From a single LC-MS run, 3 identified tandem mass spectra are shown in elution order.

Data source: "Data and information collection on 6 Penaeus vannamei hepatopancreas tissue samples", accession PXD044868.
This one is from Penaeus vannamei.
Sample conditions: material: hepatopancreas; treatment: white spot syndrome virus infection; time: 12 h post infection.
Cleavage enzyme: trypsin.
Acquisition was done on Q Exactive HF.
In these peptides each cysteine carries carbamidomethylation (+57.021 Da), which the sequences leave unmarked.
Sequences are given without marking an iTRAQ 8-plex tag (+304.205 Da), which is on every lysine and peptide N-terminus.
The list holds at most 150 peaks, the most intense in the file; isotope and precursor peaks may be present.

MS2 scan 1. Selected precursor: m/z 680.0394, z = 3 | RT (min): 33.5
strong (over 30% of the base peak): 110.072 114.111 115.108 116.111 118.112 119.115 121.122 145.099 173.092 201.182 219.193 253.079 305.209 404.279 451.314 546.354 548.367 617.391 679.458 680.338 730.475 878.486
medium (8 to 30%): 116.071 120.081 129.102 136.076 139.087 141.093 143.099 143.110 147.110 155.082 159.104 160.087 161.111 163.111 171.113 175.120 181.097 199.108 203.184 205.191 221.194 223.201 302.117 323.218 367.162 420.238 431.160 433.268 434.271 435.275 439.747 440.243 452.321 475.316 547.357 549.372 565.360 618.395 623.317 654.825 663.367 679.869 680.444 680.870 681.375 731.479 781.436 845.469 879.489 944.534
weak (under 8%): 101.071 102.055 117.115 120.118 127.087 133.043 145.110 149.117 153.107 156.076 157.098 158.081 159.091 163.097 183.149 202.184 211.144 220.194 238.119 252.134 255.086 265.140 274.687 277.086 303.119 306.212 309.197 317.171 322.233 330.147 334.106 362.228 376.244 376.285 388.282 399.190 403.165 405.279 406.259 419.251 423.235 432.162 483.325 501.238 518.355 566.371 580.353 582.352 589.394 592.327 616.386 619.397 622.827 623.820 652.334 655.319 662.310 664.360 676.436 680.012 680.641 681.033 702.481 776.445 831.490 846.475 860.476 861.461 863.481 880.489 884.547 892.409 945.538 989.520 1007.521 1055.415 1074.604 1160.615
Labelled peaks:
ion	m/z
y1	451.314
y2	565.360
y4	781.436
y5	878.486
y5++	439.747
y6	1007.521
y9++	654.825
b1	404.279
b2	475.316
b3	546.354
b4	617.391
b5	730.475
b7	884.547
y5-H2O	860.476
y5-NH3	861.461
y6-H2O	989.520
y9-CH4SO++	622.827
a1	376.285
a3	518.355
a4	589.394
a5	702.481
internal PGM[Oxidation]	302.117
internal GM[Oxidation]E	334.106
internal PGM[Oxidation]E	431.160
Imm-E	102.055
reporter ion	114.111
reporter ion	115.108
reporter ion	116.111
reporter ion	117.115
reporter ion	118.112
reporter ion	119.115
reporter ion	120.118
reporter ion	121.122
internal PGM[Oxidation] 13C	303.119
b1 13C	405.279
internal PGM[Oxidation]E 13C	432.162
y1 13C	452.321
b3 13C	547.357
b4 13C	618.395
b4 13C2	619.397
b5 13C	731.479
y5 13C	879.489
y5 13C2	880.489
Putative IDs:
- VAAALPGM[Oxidation]EPTDNK - firm
Chemical formula: C74[13C]14H148N22[15N]2O28S
Error: -3.1 ppm
Explained intensity: 47%
Residues whose order the peaks leave open: P6-G7, T11-D12

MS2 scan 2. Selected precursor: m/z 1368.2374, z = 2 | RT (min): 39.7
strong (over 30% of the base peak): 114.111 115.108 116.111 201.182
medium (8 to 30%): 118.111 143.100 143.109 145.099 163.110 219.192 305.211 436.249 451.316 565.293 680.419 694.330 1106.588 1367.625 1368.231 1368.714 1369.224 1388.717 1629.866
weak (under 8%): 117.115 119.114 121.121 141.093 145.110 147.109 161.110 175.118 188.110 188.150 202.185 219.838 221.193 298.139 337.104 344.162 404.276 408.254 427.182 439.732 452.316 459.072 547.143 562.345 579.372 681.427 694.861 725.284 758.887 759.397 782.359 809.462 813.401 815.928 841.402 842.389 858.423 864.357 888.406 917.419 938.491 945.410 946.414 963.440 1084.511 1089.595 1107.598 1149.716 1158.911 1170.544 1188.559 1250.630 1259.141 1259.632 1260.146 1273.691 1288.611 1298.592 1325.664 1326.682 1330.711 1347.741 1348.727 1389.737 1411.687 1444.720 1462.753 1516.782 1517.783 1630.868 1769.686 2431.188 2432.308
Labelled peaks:
ion	m/z
y1	451.316
y2	579.372
y3	680.419
y4	809.462
y5	938.491
y7	1106.588
y9	1347.741
y10	1462.753
b1	436.249
b2	565.293
b3	694.330
b4	841.402
b5	1273.691
b6	1388.717
b7	1516.782
b7++	758.887
b8	1629.866
y2-NH3	562.345
y9-NH3	1330.711
y10-H2O	1444.720
a1	408.254
a4	813.401
prec++	1368.231
internal PAE	298.139
internal PAEE	427.182
whole tag	305.211
reporter ion	114.111
reporter ion	115.108
reporter ion	116.111
reporter ion	117.115
reporter ion	118.111
reporter ion	119.114
reporter ion	121.121
y1 13C	452.316
y3 13C	681.427
y7 13C	1107.598
b7 13C	1517.783
b8 13C	1630.868
Putative IDs:
- MEEFKDQLPAEETQK - firm
Chemical formula: C99[13C]21H195N28[15N]3O38S
Error: -0.5 ppm
Explained intensity: 61%
Residues whose order the peaks leave open: P9-A10

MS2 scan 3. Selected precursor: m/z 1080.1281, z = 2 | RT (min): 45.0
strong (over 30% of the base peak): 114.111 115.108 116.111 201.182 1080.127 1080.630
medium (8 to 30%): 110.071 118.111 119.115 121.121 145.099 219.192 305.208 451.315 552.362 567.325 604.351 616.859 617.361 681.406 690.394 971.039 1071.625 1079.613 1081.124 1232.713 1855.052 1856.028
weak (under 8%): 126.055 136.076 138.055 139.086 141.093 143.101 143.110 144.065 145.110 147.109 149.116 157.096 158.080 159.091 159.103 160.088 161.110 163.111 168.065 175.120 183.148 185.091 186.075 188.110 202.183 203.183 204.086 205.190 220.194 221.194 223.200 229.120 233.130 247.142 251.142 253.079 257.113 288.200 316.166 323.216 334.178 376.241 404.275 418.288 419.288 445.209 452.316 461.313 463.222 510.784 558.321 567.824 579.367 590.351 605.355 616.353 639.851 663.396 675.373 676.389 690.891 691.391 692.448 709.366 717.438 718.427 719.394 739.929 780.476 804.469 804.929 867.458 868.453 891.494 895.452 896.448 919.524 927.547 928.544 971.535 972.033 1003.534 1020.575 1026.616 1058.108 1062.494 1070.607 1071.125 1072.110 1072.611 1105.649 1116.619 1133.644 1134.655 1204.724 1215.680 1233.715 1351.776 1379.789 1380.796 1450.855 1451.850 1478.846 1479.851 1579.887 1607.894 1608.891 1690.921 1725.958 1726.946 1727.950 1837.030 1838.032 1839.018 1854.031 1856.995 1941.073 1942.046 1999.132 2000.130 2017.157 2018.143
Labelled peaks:
ion	m/z
y1	451.315
y2	552.362
y3	681.406
y4	780.476
y5	927.547
y6	1026.616
b1	461.313
b2	590.351
b3	719.394
b5	919.524
b6++	510.784
b7	1133.644
b7++	567.325
b8	1232.713
b8++	616.859
b9	1379.789
b9++	690.394
b10	1478.846
b10++	739.929
b11	1607.894
y3-H2O	663.396
b6-NH3	1003.534
b7-NH3	1116.619
b7-H2O++	558.321
b8-NH3	1215.680
b12-H2O	1690.921
a7	1105.649
a8	1204.724
a10	1450.855
a11	1579.887
prec-H2O++	1071.125
prec-NH3++	1071.625
prec++	1080.127
reporter ion	114.111
reporter ion	115.108
reporter ion	116.111
reporter ion	118.111
reporter ion	119.115
reporter ion	121.121
y1 13C	452.316
b7++ 13C	567.824
b8++ 13C	617.361
b9++ 13C	690.891
b9++ 13C2	691.391
y5 13C	928.544
prec++ 13C	1080.630
prec++ 13C2	1081.124
b7 13C	1134.655
b8 13C	1233.715
b9 13C	1380.796
a10 13C	1451.850
b10 13C	1479.851
b11 13C	1608.891
Putative IDs:
- REESLTLVFVETK - firm
Chemical formula: C83[13C]14H163N23[15N]2O29
Error: -2.0 ppm
Explained intensity: 59%
Residues whose order the peaks leave open: S4-L5